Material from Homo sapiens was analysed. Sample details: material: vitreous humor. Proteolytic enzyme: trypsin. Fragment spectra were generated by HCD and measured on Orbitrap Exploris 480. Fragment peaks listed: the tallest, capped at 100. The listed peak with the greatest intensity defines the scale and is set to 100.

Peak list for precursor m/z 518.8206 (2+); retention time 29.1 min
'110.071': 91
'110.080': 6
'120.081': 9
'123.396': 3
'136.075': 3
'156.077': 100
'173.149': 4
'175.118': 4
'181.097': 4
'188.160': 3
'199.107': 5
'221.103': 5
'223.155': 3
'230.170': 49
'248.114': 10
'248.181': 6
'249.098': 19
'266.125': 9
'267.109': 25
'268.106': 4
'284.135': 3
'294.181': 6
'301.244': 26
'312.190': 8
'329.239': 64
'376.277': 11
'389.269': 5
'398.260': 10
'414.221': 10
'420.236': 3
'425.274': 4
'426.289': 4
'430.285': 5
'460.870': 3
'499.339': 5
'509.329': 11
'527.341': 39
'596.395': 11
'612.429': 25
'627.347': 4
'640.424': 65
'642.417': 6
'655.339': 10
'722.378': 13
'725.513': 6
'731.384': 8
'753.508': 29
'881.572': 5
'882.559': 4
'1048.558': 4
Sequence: [TMT6plex]-VPTLLQH (secure, 98%)
Modifications: a TMT 6/10/11-plex tag on the N-terminus; Molecular formula: C45[13C]4H82N11[15N]O12; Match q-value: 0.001; From protein: Retinol-binding protein 3 (RBP3, P10745); Measured neutral mass: 1035.627 Da; Termini: one end was not made by the enzyme; Order not shown by the fragments: none
Fragment ions: 110.071 is imm H, 156.077 is y1, 181.097 is internal PT-H2O, 199.107 is internal PT, 230.170 is tag ion, 266.125 is y2-H2O, 267.109 is y2-NH3, 284.135 is y2, 294.181 is internal PTL-H2O, 301.244 is a1, 312.190 is internal PTL, 329.239 is b1, 425.274 is internal PTLL, 426.289 is b2, 499.339 is a3, 509.329 is b3-H2O, 527.341 is b3, 612.429 is a4, 640.424 is b4, 725.513 is a5, 753.508 is b5, 881.572 is b6